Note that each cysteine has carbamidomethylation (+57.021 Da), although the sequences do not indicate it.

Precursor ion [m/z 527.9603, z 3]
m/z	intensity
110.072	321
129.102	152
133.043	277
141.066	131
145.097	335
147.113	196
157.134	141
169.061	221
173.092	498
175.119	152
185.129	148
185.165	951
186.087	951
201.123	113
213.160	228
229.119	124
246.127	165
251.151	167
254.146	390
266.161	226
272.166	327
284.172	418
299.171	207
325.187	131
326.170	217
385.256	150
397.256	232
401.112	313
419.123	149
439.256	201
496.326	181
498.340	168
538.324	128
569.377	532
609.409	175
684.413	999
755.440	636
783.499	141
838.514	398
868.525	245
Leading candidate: LVEECITQIVLHK
Match probability: 99%
Alternatives: nothing close
Intensity explained: 36%; Bond coverage: 7 of 12; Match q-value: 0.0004; Neutral mass: 1580.859 Da
Annotated peaks: immonium H 110.07; y1-H2O 129.10; immonium C(cam) 133.04; y1 147.11; a2 185.17; b2 213.16; y2-H2O 266.16; y2 284.17; y3 397.26; internal-EEC-H2O 401.11; internal-EEC 419.12; y4 496.33; y5 609.41; y7 838.51

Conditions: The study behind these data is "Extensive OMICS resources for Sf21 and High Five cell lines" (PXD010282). The study covers Spodoptera frugiperda and Trichoplusia ni. Sample details: strain: Sf21; material: cells; extract: tryptic peptides, high pH reversed-phase prefractionated; method: MaxQuant Andromeda peak list, HCD FTMS. The enzyme used for digestion was trypsin. Multiply charged fragments may be listed at their singly charged m/z, since the data were charge-deconvoluted.